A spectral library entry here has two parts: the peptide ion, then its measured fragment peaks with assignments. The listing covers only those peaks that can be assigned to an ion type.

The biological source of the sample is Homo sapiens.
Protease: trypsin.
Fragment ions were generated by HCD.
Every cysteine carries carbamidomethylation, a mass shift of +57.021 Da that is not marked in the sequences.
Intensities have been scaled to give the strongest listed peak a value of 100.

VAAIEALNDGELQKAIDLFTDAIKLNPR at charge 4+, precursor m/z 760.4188
102.055	8	immonium E
120.081	34	immonium F
143.118	51	a2+
157.134	65	AI-CO internal
171.113	100	b2+
173.092	12	EA-CO internal
175.119	13	y1+
183.077	6	EA-H2O internal
185.129	27	AI internal
201.087	19	EA internal
201.123	8	ID-CO internal
215.139	11	IE-CO internal
228.134	7	LN internal
229.118	6	ID internal
230.077	7	ND internal
242.150	81	b3+
243.134	16	IE internal
255.146	6	y2-NH3+
256.166	7	AAI internal
272.172	16	y2+
300.155	13	GEL internal
314.171	21	AIE internal
343.161	8	LND internal
385.207	15	AAIE internal
386.214	18	y3+
406.259	6	y7++
416.140	6	NDGE internal
499.299	31	y4+
514.299	9	y9++
587.831	7	y10++
627.395	41	y5+
740.479	22	y6+
793.950	8	y14++
811.515	30	y7+
857.999	7	y15++
858.497	9	y15++ 13C
926.544	25	y8+
1027.589	33	y9+
1071.597	6	y19++
1174.654	19	y10+
1186.139	6	y21++
1287.740	9	y11+
1402.767	13	y12+
1515.855	7	y13+
1586.908	6	y14+
Assignment confidence: 99%

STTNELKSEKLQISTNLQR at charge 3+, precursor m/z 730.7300
101.071	11	immonium Q
102.055	7	immonium E
158.092	5	y1-NH3+
161.092	22	a2+
171.076	21	b2-H2O+
175.119	31	y1+
189.087	23	b2+
198.088	5	TN-H2O internal
214.155	6	LQ-CO internal
216.098	20	TN internal
226.083	5	NE-H2O internal
242.150	14	LQ internal
242.185	7	LK internal
244.092	15	NE internal
272.124	16	b3-H2O+
286.150	6	y2-NH3+
303.178	8	y2+
345.139	17	TNE internal
357.176	9	NEL internal
416.261	6	y3+
458.260	5	ELKS internal
471.260	6	y8-H2O++
473.273	7	KSEK internal
513.279	6	y4-NH3+
530.304	11	y4+
533.219	10	b5+
631.353	24	y5+
700.378	5	y6-H2O+
701.357	6	y6-NH3+
708.891	6	y12++
718.384	100	y6+
772.941	11	y13++
814.447	5	y7-NH3+
829.485	7	y14++
831.468	69	y7+
942.503	18	y8-NH3+
959.526	45	y8+
1072.612	24	y9+
1200.706	6	y10+
1416.771	9	y12+
Assignment confidence: 99%